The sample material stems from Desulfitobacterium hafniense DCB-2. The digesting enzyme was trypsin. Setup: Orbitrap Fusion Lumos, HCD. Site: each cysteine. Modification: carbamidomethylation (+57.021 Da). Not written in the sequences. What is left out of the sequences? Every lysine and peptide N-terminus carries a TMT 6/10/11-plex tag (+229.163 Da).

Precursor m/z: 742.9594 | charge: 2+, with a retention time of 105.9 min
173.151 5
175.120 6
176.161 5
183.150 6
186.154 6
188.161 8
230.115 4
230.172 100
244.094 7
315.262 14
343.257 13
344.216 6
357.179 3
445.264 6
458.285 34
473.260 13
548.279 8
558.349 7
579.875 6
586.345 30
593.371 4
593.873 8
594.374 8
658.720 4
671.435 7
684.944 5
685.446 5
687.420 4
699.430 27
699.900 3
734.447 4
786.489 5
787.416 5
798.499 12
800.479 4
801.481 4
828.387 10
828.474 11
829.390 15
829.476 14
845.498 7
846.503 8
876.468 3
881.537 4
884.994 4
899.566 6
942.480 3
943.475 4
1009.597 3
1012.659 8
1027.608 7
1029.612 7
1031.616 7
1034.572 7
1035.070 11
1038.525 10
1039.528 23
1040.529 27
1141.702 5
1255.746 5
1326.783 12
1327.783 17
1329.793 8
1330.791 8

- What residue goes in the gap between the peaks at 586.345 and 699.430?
  That is a gap of 113.085, so it matches leucine or isoleucine (L/I) (residue mass 113.084).

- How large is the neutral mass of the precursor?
  Evaluating 2 × (m/z − 1.00728) gives 1483.904 Da.

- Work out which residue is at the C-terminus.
  It is arginine (R).

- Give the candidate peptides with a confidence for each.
  NELLVTQILGR
Probability: 0.99
Other contenders: none

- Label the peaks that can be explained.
  y1	175.120
intact tag	230.172
b1	344.216
a2	445.264
b2	473.260
a3	558.349
b3	586.345
a4	671.435
y6	687.420
b4	699.430
precursor-NH3(2+)	734.447
y7	786.489
b5	798.499
b6-H2O	881.537
y8	899.566
b7-H2O	1009.597
y9	1012.659
b7	1027.608
y10	1141.702

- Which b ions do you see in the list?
  b1, b2, b3, b4, b5 and b7.

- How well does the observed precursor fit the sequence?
  Since the calculated m/z is 742.9535, the error works out to +7.9 ppm.

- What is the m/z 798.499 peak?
  That's b5 at m/z 798.499, in other words the first 5 residues (NELLV), charge 1+.

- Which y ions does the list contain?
  y1, y6, y7, y8, y9 and y10.